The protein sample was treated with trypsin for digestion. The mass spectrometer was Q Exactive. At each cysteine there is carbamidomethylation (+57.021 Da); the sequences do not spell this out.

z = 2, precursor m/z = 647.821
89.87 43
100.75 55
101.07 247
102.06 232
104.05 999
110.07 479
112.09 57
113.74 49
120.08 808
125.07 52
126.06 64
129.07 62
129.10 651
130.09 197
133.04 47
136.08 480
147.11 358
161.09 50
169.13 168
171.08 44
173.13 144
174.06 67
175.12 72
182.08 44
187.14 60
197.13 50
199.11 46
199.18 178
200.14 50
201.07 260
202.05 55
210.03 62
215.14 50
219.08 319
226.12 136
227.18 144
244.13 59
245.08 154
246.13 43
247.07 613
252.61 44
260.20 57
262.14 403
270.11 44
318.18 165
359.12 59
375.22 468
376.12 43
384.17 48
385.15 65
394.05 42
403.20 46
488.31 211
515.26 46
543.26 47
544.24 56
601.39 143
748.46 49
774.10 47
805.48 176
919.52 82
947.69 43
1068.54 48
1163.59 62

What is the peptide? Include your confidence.
MDENGFLILDK
Conf.: near certain, 99%

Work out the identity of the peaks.
147.11 is y1, 262.14 is y2, 375.22 is y3, 488.31 is y4, 601.39 is y5, 748.46 is y6, 805.48 is y7, 919.52 is y8, 1163.59 is y10, 247.07 is b2, 376.12 is b3, 129.10 is y1-H2O, 130.09 is y1-NH3, 244.13 is y2-H2O, 219.08 is a2, 199.18 is internal LI-CO, 227.18 is internal LI, 245.08 is internal DE, 318.18 is internal GFL, 359.12 is internal DEN, 102.06 is imm. E, 104.05 is imm. M, 120.08 is imm. F

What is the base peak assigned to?
The peak at m/z 104.05 belongs to imm. M, i.e. the immonium ion of methionine.

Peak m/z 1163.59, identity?
The signal at m/z 1163.59 is annotated y10: the last 10 residues (DENGFLILDK), charge 1+.